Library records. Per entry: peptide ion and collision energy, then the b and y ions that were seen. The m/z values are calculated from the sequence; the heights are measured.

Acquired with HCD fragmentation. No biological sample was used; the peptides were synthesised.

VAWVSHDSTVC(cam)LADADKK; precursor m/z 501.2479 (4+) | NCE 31
(138.108 684) = y2++
(147.113 10000) = y1+
(171.113 4890) = b2+
(275.208 1888) = y2+
(288.653 370) = y5++
(357.192 1257) = b3+
(380.714 546) = y7++
(456.261 2201) = b4+
(460.729 1693) = y8++
(461.272 2874) = y4+
(492.233 2737) = b9++
(549.267 1514) = y15+++
(576.299 4814) = y5+
(647.336 8887) = y6+
(661.816 651) = y12++
(730.346 2600) = y13++
(760.420 2649) = y7+
(773.862 1311) = y14++
(823.396 1383) = y15++
(920.451 1924) = y8+
(983.458 1774) = b9+
(1242.557 218) = b11+

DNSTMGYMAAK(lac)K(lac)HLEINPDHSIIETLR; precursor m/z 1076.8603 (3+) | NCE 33
(175.119 3923) = y1+
(230.077 6455) = b2+
(288.203 425) = y2+
(317.109 1809) = b3+
(389.251 2136) = y3+
(418.157 880) = b4+
(484.780 1273) = y8++
(518.293 1987) = y4+
(542.293 447) = y9++
(549.197 479) = b5+
(590.820 1525) = y10++
(631.377 2830) = y5+
(647.841 973) = y11++
(744.461 1741) = y6+
(768.904 796) = y13++
(769.282 684) = b7+
(825.446 1021) = y14++
(831.493 4683) = y7+
(893.976 3787) = y15++
(968.552 9971) = y8+
(994.034 2664) = y16++
(1083.579 1798) = y9+
(1094.092 2788) = y17++
(1129.611 3203) = y18++
(1165.129 4609) = y19++
(1180.632 10000) = y10+
(1230.649 4697) = y20++
(1294.675 6538) = y11+
(1312.181 1666) = y21++
(1340.692 7163) = y22++
(1406.212 2123) = y23++
(1407.759 4663) = y12+
(1456.736 975) = y24++
(1536.802 4138) = y13+
(1649.886 2783) = y14+
(1786.945 2300) = y15+

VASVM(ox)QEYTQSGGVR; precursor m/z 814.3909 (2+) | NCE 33
(171.113 2688) = b2+
(175.119 1849) = y1+
(258.145 3579) = b3+
(274.187 324) = y2+
(331.209 565) = y3+
(357.213 633) = b4+
(388.230 1953) = y4+
(475.262 3523) = y5+
(504.249 339) = b5+
(603.321 2524) = y6+
(636.288 837) = y11++
(704.369 6055) = y7+
(761.350 381) = b7+
(867.432 10000) = y8+
(996.474 7476) = y9+
(1124.533 9976) = y10+
(1271.568 4326) = y11+
(1370.637 418) = y12+
(1457.669 523) = y13+

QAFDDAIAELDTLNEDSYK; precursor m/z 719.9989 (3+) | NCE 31
(147.113 2754) = y1+
(199.108 27) = y3++
(200.103 1362) = b2+
(310.176 2532) = y2+
(347.171 847) = b3+
(397.208 3630) = y3+
(462.198 838) = b4+
(485.230 176) = y8++
(512.235 3589) = y4+
(577.225 902) = b5+
(599.285 203) = y10++
(641.278 2510) = y5+
(648.262 6040) = b6+
(699.325 468) = y12++
(755.321 10000) = y6+
(761.346 3076) = b7+
(832.384 3357) = b8+
(868.405 6592) = y7+
(961.426 3088) = b9+
(969.452 5352) = y8+
(1074.510 354) = b10+
(1084.479 9932) = y9+
(1189.537 60) = b11+
(1197.563 3721) = y10+
(1290.585 51) = b12+
(1326.606 1523) = y11+
(1397.643 635) = y12+

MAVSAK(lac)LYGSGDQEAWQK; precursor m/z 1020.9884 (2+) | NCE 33
(147.113 1448) = y1+
(203.085 6567) = b2+
(275.171 2847) = y2+
(302.153 2317) = b3+
(389.185 1464) = b4+
(460.222 1294) = b5+
(461.251 4524) = y3+
(532.288 5391) = y4+
(660.339 1763) = b6+
(661.330 1783) = y5+
(773.423 672) = b7+
(789.389 1715) = y6+
(904.416 1102) = y7+
(961.437 3367) = y8+
(1048.469 1949) = y9+
(1105.491 9053) = y10+
(1268.554 10000) = y11+
(1381.638 4595) = y12+
(1581.754 1777) = y13+
(1739.823 768) = y15+

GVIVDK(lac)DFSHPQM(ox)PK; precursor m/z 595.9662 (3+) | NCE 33
(147.113 1414) = y1+
(157.097 3411) = b2+
(244.166 5171) = y2+
(270.181 4207) = b3+
(308.660 163) = y5++
(369.250 156) = b4+
(377.189 669) = y6++
(391.201 1696) = y3+
(420.705 173) = y7++
(484.277 105) = b5+
(494.239 884) = y8++
(519.260 585) = y4+
(551.753 1102) = y9++
(616.312 10000) = y5+
(651.811 3723) = y10++
(698.349 109) = b12++
(709.324 9790) = y11++
(753.371 1600) = y6+
(758.859 7803) = y12++
(815.401 1958) = y13++
(840.403 2546) = y7+
(987.472 1710) = y8+
(1102.499 2524) = y9+
(1302.615 279) = y10+
(1417.642 675) = y11+

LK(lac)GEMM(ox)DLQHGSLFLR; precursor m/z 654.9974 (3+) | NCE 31
(288.203 1040) = y2+
(314.207 8081) = b2+
(316.160 1476) = b5++
(346.708 119) = y6++
(371.229 1830) = b3+
(389.677 147) = b6++
(415.238 1460) = y7++
(435.271 456) = y3+
(479.267 1396) = y8++
(535.809 582) = y9++
(548.355 254) = y4+
(593.322 2080) = y10++
(631.312 1061) = b5+
(635.388 290) = y5+
(666.840 186) = y11++
(692.409 5190) = y6+
(732.360 2664) = y12++
(764.860 698) = b13++
(796.882 1302) = y13++
(825.392 10000) = y14++
(829.468 3694) = y7+
(893.374 766) = b7+
(925.450 1445) = y15++
(957.526 1709) = y8+
(1070.611 1022) = y9+
(1185.637 1395) = y10+
(1332.673 52) = y11+

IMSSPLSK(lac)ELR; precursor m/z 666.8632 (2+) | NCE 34
(175.119 792) = y1+
(245.132 1798) = b2+
(288.203 774) = y2+
(332.164 456) = b3+
(352.701 36) = y5++
(409.243 63) = y6++
(417.246 309) = y3+
(419.196 57) = b4+
(457.769 2135) = y7++
(501.285 252) = y8++
(617.362 451) = y4+
(704.394 2041) = y5+
(817.478 946) = y6+
(914.531 6338) = y7+
(1001.563 1934) = y8+
(1088.595 10000) = y9+
(1219.635 1589) = y10+

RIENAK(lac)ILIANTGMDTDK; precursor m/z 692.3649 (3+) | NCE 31
(147.113 2490) = y1+
(182.097 88) = y3++
(262.140 1946) = y2+
(363.187 2673) = y3+
(384.166 363) = y7++
(392.719 5986) = b6++
(399.235 231) = b3+
(441.187 182) = y8++
(449.261 3464) = b7++
(476.706 172) = y9++
(478.214 1957) = y4+
(505.803 1223) = b8++
(513.278 414) = b4+
(533.248 1333) = y10++
(584.315 1742) = b5+
(609.255 683) = y5+
(646.332 573) = y12++
(666.276 2668) = y6+
(746.390 488) = y13++
(767.324 2109) = y7+
(781.908 158) = y14++
(784.431 7666) = b6+
(881.367 4575) = y8+
(897.515 10000) = b7+
(903.451 162) = y16++
(952.404 8735) = y9+
(1010.599 5918) = b8+
(1065.488 3613) = y10+
(1123.683 635) = b9+
(1178.572 1038) = y11+
(1194.720 494) = b10+
(1291.656 122) = y12+
(1308.763 74) = b11+

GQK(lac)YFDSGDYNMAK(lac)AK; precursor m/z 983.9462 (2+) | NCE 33
(147.113 1426) = y1+
(186.087 2076) = b2+
(218.150 1715) = y2+
(386.203 10000) = b3+
(418.266 3506) = y3+
(489.303 3008) = y4+
(620.344 1619) = y5+
(734.387 1425) = y6+
(897.450 1439) = y7+
(1012.477 1037) = y8+
(1069.498 2346) = y9+
(1156.530 2622) = y10+
(1271.557 4089) = y11+
(1418.626 4636) = y12+
(1581.689 2827) = y13+

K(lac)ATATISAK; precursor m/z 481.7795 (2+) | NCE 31
(147.113 4922) = y1+
(218.150 2157) = y2+
(260.160 63) = y5++
(272.160 5063) = b2+
(305.182 2659) = y3+
(346.203 201) = y7++
(373.208 3428) = b3+
(408.727 142) = b8++
(418.266 1133) = y4+
(444.245 800) = b4+
(519.314 1420) = y5+
(545.293 447) = b5+
(590.351 2162) = y6+
(691.398 10000) = y7+
(762.436 5254) = y8+

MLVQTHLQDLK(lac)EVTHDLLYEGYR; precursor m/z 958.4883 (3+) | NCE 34
(175.119 3154) = y1+
(245.132 9771) = b2+
(338.182 719) = y2+
(344.200 2449) = b3+
(395.204 4846) = y3+
(472.259 848) = b4+
(524.246 1962) = y4+
(573.307 829) = b5+
(583.285 3340) = y9++
(633.809 1071) = y10++
(683.344 671) = y11++
(687.310 5342) = y5+
(710.365 1853) = b6+
(747.865 488) = y12++
(800.394 4863) = y6+
(823.449 1543) = b7+
(847.923 679) = y13++
(904.465 1172) = y14++
(913.478 7759) = y7+
(951.508 1329) = b8+
(961.978 815) = y15++
(980.993 976) = b16++
(1026.008 1816) = y16++
(1028.505 10000) = y8+
(1037.536 1179) = b17++
(1066.535 2368) = b9+
(1082.550 2598) = y17++
(1151.079 2695) = y18++
(1165.564 8076) = y9+
(1179.619 3083) = b10+
(1201.603 2317) = y19++
(1240.130 416) = b20++
(1265.632 1213) = y20++
(1266.611 9849) = y10+
(1315.167 745) = y21++
(1365.680 3818) = y11+
(1379.735 876) = b11+
(1494.722 3374) = y12+
(1508.778 820) = b12+
(1607.846 536) = b13+
(1694.838 1155) = y13+
(1807.922 712) = y14+
(1922.949 695) = y15+